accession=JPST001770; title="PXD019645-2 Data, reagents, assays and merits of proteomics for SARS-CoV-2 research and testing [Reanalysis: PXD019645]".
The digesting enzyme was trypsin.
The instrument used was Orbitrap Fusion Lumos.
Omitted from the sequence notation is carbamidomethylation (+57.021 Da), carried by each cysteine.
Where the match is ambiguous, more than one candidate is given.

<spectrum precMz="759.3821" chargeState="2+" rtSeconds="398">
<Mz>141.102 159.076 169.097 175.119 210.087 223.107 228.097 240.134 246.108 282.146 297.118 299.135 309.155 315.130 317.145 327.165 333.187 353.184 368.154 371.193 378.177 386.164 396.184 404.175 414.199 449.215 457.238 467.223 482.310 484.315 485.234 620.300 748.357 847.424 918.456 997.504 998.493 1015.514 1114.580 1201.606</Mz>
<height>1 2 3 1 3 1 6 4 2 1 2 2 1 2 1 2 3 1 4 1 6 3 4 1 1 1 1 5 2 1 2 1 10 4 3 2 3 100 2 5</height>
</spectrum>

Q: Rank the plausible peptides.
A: ASSASVPAVGASAEGTR
Est. probability: 0.99

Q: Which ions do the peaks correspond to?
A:
y11: 1015.514
y8: 748.357
b3-H2O: 228.097
y13: 1201.606
y9: 847.424
y11-NH3: 998.493
b5-H2O: 386.164
y3: 333.187
internal PA: 169.097
y10: 918.456
b4-H2O: 299.135
y12: 1114.580
b2: 159.076
b3: 246.108
b6-H2O: 485.234
y11-H2O: 997.504
b5: 404.175
y1: 175.119
internal PA-CO: 141.102
y6: 620.300
b4: 317.145